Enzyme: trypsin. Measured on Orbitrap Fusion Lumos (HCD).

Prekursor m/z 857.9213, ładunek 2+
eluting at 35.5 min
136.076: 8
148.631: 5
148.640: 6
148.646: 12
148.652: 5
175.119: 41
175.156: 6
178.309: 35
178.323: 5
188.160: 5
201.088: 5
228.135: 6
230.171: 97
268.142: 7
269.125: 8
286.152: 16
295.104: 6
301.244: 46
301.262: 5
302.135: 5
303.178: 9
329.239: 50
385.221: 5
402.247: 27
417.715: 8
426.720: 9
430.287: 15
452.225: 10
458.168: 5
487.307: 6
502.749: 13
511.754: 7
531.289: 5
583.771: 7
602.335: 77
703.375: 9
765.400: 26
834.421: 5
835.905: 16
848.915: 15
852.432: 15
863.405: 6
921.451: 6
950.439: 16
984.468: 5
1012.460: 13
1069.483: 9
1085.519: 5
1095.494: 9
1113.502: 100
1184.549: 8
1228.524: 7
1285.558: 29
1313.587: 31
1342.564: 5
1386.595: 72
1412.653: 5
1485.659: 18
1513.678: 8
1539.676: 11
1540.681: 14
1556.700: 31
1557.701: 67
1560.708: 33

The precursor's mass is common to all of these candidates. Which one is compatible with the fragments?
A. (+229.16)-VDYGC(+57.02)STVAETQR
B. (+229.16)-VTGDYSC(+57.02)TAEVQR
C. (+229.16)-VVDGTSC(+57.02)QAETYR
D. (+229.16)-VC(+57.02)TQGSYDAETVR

B, sequence (+229.16)-VTGDYSC(+57.02)TAEVQR.

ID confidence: 99%
Fragment assignments:
m/z 136.076: imm(Y)
m/z 175.119: y1
m/z 201.088: AE internal
m/z 228.135: VQ internal
m/z 230.171: cleaved tag
m/z 286.152: y2-17
m/z 301.244: a1
m/z 302.135: TAE internal
m/z 303.178: y2
m/z 329.239: b1
m/z 385.221: y3-17
m/z 402.247: y3
m/z 430.287: b2
m/z 487.307: b3
m/z 531.289: y4
m/z 602.335: b4
m/z 703.375: y6
m/z 765.400: b5
m/z 834.421: b6-18
m/z 848.915: precursor-18(2+)
m/z 852.432: b6
m/z 863.405: y7
m/z 950.439: y8
m/z 984.468: a7
m/z 1012.460: b7
m/z 1085.519: a8
m/z 1095.494: b8-18
m/z 1113.502: b8
m/z 1184.549: b9
m/z 1228.524: y10
m/z 1285.558: y11
m/z 1313.587: b10
m/z 1386.595: y12
m/z 1412.653: b11